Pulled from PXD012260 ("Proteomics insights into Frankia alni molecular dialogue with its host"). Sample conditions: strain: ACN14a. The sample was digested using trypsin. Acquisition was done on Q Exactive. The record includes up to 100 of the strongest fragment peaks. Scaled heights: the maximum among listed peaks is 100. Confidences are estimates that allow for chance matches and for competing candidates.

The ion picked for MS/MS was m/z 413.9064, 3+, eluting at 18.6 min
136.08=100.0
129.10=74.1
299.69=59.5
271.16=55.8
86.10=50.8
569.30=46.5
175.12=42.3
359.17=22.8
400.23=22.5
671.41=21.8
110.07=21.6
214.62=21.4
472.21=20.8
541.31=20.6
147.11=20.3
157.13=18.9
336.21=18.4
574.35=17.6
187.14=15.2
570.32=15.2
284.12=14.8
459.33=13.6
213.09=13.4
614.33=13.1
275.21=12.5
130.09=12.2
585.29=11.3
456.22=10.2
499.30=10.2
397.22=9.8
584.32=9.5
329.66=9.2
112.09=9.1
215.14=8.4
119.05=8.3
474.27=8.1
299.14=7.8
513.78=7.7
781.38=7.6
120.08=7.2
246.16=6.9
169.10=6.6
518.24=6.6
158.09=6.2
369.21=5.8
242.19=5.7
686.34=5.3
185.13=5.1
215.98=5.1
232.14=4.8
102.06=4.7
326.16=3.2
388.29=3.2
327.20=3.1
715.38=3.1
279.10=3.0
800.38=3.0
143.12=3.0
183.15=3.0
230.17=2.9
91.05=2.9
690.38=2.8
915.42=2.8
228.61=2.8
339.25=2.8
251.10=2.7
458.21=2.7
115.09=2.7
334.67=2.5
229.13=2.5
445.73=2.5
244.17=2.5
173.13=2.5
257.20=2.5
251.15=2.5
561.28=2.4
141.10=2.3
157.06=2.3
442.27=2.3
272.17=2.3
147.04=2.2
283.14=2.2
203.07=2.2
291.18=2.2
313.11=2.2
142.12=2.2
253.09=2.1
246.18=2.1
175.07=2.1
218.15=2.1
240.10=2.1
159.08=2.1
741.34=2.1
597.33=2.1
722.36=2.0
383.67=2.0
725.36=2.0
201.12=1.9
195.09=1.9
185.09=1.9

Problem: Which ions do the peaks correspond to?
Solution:
y1+ +K: 147.11
y2+ +K: 275.21
y3+ +L: 388.29
y4+ +A: 459.33
y4++: 230.17
y5+ +D: 574.35
y6+ +P: 671.41
y6++: 336.21
b2+ +SD: 203.07
b3+ +R: 359.17
b4+ +P: 456.22
b4++: 228.61
b5+ +L: 569.30
b7+ +PD: 781.38
y1-H2O+: 129.10
y1-NH3+: 130.09
y2-H2O+: 257.20
y6-H2O++: 327.20
a2+: 175.07
a5+: 541.31
int(PDA): 284.12
imm(L/I): 86.10
imm(R-NH3): 112.09

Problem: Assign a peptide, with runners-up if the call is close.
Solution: SDRPLPDALKK
Probability correct: 0.99
Further peaks fit a co-eluting peptide: YYDNTLC(cam)HR (3+), giving y1+ 175.12, y3+ 472.21, y4+ 585.29, y5+ 686.34, y6+ 800.38